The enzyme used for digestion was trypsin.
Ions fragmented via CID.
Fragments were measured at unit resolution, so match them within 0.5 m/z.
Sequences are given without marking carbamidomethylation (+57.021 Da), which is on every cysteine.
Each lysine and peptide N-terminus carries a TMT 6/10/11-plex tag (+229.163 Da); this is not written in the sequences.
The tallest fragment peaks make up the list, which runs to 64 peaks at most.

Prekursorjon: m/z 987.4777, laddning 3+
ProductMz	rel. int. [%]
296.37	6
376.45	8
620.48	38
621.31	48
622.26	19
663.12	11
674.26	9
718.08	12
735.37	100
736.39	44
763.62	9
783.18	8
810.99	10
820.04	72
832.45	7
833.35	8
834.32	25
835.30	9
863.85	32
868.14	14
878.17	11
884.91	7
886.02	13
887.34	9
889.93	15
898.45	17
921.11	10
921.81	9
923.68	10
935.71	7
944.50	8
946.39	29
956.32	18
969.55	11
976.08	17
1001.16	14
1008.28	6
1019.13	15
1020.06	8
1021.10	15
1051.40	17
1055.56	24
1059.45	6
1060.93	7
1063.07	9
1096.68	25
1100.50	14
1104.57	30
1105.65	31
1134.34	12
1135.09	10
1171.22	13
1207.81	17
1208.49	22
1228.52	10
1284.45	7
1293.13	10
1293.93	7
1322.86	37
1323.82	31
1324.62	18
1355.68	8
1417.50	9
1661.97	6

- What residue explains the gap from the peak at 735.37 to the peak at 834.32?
  The spacing comes out at 98.95. That corresponds to valine (V), residue mass 99.07.

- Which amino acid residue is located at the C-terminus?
  Lysine, K.

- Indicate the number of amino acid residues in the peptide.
  Residue count: 21.

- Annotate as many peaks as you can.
  376.45 is y1, 620.48 is y3, 735.37 is y4, 834.32 is y5, 820.04 is y12^2+, 1008.28 is y15^2+, 946.39 is b6, 1207.81 is b8, 1322.86 is b9, 898.45 is b13^2+, 956.32 is b14^2+, 1171.22 is b18^2+, 1293.13 is b20^2+, 810.99 is y12-18^2+, 1104.57 is b17-18^2+, 736.39 is y4 iso1, 835.30 is y5 iso1, 1323.82 is b9 iso1

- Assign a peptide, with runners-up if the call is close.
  {"LPQQSYNFDPDTCDESVDPFK": 0.99}

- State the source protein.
  Transforming acidic coiled-coil-containing protein 2 (TACC2, O95359), residues 2362 to 2382.